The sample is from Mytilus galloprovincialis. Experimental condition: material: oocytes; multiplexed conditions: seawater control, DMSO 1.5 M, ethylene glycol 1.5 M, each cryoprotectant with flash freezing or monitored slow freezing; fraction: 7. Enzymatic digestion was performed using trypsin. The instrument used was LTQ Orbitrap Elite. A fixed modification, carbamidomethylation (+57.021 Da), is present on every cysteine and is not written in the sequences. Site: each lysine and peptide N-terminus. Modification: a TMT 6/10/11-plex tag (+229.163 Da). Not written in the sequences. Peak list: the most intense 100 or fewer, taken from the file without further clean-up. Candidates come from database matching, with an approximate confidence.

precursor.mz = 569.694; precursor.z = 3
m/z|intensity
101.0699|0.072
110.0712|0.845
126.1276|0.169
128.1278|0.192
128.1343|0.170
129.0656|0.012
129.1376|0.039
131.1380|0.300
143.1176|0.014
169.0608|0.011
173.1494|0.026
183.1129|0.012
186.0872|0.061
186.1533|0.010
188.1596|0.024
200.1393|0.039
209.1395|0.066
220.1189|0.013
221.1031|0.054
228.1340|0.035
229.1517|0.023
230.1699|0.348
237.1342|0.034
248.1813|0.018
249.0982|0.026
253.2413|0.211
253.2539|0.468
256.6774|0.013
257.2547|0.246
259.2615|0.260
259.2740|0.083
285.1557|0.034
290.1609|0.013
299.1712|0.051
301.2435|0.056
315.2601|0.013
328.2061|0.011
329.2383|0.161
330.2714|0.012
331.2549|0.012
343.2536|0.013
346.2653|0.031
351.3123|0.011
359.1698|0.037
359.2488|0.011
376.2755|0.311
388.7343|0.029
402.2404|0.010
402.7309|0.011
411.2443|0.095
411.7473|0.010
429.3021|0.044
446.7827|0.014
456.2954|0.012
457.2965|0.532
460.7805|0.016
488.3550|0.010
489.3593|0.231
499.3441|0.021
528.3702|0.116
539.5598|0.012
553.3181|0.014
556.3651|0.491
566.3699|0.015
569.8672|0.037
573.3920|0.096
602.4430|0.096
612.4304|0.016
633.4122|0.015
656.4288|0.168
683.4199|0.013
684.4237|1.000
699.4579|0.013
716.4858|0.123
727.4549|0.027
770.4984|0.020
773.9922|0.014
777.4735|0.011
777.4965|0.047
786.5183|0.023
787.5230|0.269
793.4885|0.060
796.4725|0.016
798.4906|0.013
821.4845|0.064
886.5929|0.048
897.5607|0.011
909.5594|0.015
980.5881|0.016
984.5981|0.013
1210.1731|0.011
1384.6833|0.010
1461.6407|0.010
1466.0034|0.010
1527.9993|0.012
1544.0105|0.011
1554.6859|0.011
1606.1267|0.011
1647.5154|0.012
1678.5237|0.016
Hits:
* VQVQHVANLIK (very strong, 99%)
Mods: only the fixed ones
Formula: C72[13C]8H137N19[15N]2O19
Monoisotopic mass: 1706.0609 Da
Protein match: 26S proteasome regulatory subunit N6 (MGAL_10B067305, A0A8B6CCJ8)
Protein positions: 341-351
Protein's organism: Mytilus galloprovincialis
Ion assignments:
| m/z | ion |
|---|---|
| 376.2755 | y1 |
| 489.3593 | y2 |
| 602.4430 | y3 |
| 716.4858 | y4 |
| 787.5230 | y5 |
| 886.5929 | y6 |
| 329.2383 | b1 |
| 457.2965 | b2 |
| 556.3651 | b3 |
| 684.4237 | b4 |
| 821.4845 | b5 |
| 411.2443 | b5²⁺ |
| 460.7805 | b6²⁺ |
| 553.3181 | b8²⁺ |
| 359.2488 | y1-NH3 |
| 699.4579 | y4-NH3 |
| 770.4984 | y5-NH3 |
| 402.2404 | b5-H2O²⁺ |
| 402.7309 | b5-NH3²⁺ |
| 301.2435 | a1 |
| 429.3021 | a2 |
| 528.3702 | a3 |
| 656.4288 | a4 |
| 793.4885 | a5 |
| 186.0872 | int(AN) |
| 200.1393 | int(QV-CO) |
| 209.1395 | int(HV-CO) |
| 228.1340 | int(QV) |
| 237.1342 | int(HV) |
| 285.1557 | int(VAN) |
| 299.1712 | int(ANL) |
| 101.0699 | Q immonium |
| 110.0712 | H immonium |
| 230.1699 | intact tag |
| 126.1276 | tag reporter |
| 128.1278 | tag reporter |
| 128.1343 | tag reporter |
| 129.1376 | tag reporter |
| 131.1380 | tag reporter |
| 411.7473 | b5²⁺ iso1 |